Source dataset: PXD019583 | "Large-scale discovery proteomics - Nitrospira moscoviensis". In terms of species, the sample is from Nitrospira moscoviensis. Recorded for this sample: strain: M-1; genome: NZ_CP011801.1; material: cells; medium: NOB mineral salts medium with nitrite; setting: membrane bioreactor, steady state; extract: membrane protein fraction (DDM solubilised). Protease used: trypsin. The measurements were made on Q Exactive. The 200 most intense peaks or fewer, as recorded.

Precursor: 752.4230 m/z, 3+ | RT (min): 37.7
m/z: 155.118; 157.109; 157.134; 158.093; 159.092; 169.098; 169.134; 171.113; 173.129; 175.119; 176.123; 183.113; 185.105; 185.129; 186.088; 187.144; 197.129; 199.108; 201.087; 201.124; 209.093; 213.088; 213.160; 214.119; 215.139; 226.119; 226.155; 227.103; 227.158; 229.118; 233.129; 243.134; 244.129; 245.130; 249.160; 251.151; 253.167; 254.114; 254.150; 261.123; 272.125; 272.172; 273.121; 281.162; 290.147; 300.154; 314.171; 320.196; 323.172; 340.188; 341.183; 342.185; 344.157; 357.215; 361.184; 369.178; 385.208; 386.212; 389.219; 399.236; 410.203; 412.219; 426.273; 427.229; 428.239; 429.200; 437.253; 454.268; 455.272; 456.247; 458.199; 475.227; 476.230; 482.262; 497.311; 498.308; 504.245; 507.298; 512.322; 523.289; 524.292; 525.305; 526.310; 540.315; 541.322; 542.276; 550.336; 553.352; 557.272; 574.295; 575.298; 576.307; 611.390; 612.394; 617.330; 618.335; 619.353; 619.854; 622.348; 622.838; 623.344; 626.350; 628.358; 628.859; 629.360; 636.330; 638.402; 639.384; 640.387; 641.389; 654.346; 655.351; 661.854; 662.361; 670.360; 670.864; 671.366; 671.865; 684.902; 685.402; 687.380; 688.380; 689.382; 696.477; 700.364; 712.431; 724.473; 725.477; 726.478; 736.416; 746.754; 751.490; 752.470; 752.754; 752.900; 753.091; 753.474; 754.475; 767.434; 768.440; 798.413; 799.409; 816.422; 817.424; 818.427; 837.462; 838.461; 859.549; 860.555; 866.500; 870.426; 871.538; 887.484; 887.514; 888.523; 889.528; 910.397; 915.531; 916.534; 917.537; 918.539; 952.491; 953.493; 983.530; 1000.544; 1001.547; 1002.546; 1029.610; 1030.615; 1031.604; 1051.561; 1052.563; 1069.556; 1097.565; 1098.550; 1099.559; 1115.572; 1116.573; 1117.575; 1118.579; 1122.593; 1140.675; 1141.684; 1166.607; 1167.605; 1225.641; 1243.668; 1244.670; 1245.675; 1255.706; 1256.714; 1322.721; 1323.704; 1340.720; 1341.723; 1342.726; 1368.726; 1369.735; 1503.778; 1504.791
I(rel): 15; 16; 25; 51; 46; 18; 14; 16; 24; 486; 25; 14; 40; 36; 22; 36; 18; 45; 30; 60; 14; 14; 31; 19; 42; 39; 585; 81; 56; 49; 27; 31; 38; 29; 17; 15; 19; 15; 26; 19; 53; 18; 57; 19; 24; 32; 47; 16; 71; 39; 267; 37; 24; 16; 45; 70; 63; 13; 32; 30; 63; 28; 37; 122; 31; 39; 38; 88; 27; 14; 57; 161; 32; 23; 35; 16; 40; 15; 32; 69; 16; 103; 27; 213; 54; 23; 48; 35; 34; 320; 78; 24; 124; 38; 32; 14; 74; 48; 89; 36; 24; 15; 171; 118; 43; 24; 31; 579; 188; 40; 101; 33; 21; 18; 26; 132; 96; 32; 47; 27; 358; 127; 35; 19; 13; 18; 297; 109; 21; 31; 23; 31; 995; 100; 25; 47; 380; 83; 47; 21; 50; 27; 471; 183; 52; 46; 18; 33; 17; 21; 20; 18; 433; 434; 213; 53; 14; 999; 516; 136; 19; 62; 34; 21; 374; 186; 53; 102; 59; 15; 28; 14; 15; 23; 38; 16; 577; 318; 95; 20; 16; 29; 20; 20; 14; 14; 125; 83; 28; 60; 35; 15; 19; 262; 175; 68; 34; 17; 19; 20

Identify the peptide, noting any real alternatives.
1. (+27.99)-RIEIVLYPKDLAEIVNADR (prob. 0.90)

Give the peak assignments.
a1 (157.109), internal LA-CO (157.134), y1-NH3 (158.093), y1 (175.119), y1 13C (176.123), b1 (185.105), internal LA (185.129), internal NA (186.088), internal AE (201.087), internal DL-CO (201.124), internal IV (213.160), b3++ (214.119), internal IE-CO (215.139), internal PK (226.155), internal PK 13C (227.158), internal DL (229.118), internal YP-CO (233.129), internal IE (243.134), internal KD (244.129), internal YP (261.123), y2-NH3 (273.121), b2-NH3 (281.162), y2 (290.147), internal DLA (300.154), internal LAE (314.171), b5++ (320.196), internal PKD (341.183), internal PKD 13C (342.185), y3-NH3 (344.157), internal KDL (357.215), y3 (361.184), internal YPK (389.219), a3 (399.236), b3-NH3 (410.203), b3 (427.229), internal DLAE (429.200), internal PKDL (454.268), internal PKDL 13C (455.272), internal EIVN (456.247), y4-NH3 (458.199), y4 (475.227), y4 13C (476.230), internal YPKD (504.245), a4 (512.322), b4-NH3 (523.289), b4-NH3 13C (524.292), internal PKDLA (525.305), internal PKDLA 13C (526.310), b4 (540.315), b4 13C (541.322), y5-NH3 (557.272), y5 (574.295), y5 13C (575.298), y5 13C2 (576.307), a5 (611.390), a5 13C (612.394), b10-H2O++ (619.353), b10-H2O++ 13C (619.854), b10++ (628.358), b10++ 13C (628.859), b10++ 13C2 (629.360), b5 (639.384), b5 13C (640.387), b5 13C2 (641.389), internal PKDLAE (654.346), internal PKDLAE 13C (655.351), y12-H2O++ (661.854), y12-H2O++ 13C (662.361), y6-NH3 (670.360), y12++ (670.864), y12++ 13C (671.366), y12++ 13C2 (671.865), b11++ (684.902), b11++ 13C (685.402), y6 (687.380), y6 13C (688.380), y6 13C2 (689.382), y7-H2O (798.413), y7 (816.422), y7 13C (817.424), y7 13C2 (818.427), y8-NH3 (870.426), b7 (915.531), b7 13C (916.534), b7 13C2 (917.537), b7 13C3 (918.539), y9 (1000.544), y9 13C (1001.547), y9 13C2 (1002.546), y10-H2O (1097.565), y10-NH3 (1098.550), y10-NH3 13C (1099.559), y10 (1115.572), y10 13C (1116.573), y10 13C2 (1117.575), y10 13C3 (1118.579), b9 (1140.675), b9 13C (1141.684), y11 (1243.668), y11 13C (1244.670), y11 13C2 (1245.675), b10 (1255.706), b10 13C (1256.714), y12-H2O (1322.721), y12-NH3 (1323.704), y12 (1340.720), y12 13C (1341.723), y12 13C2 (1342.726), y13 (1503.778), y13 13C (1504.791)

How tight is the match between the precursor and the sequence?
The m/z calculates to 752.4180, so the error is +6.7 ppm.